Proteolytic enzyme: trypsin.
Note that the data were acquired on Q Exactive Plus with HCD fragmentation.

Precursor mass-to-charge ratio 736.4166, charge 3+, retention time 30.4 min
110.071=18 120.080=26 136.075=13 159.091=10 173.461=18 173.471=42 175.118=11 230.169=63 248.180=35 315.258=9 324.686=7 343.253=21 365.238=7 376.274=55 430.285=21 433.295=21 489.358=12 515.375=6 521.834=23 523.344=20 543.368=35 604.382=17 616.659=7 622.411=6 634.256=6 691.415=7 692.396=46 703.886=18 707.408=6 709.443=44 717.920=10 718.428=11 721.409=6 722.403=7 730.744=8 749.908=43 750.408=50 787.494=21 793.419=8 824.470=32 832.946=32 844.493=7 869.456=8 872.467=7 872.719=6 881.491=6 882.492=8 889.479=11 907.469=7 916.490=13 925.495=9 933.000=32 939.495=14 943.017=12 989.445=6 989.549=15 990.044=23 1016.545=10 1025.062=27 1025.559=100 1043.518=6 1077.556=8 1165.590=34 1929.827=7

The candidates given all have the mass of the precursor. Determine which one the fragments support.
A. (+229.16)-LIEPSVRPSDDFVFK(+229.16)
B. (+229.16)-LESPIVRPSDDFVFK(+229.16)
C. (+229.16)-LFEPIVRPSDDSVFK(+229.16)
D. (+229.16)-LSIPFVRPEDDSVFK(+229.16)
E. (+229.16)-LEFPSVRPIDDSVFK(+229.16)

D
Matched b and y fragment ions: 7 for A, 7 for B, 12 for C, 19 for D and 12 for E.

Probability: 99%
Fragment assignments: intact tag 230.169 | y1 376.274 | b11 2+ 13C 750.408 | b10 2+ 692.396 | y4 709.443 | b11 2+ 749.908 | b3 543.368 | y8 1165.590 | y12 2+ 832.946 | y14 2+ 933.000 | y5 824.470 | Imm-F 120.080 | b7 2+ 521.834 | b2 430.285 | b1 343.253 | b5 787.494 | y2 523.344 | y6 939.495 | b14 2+ 916.490 | y13 2+ 889.479 | a1 315.258 | p-NH3 3+ 730.744 | b12 2+ 793.419 | a3 515.375 | y3 622.411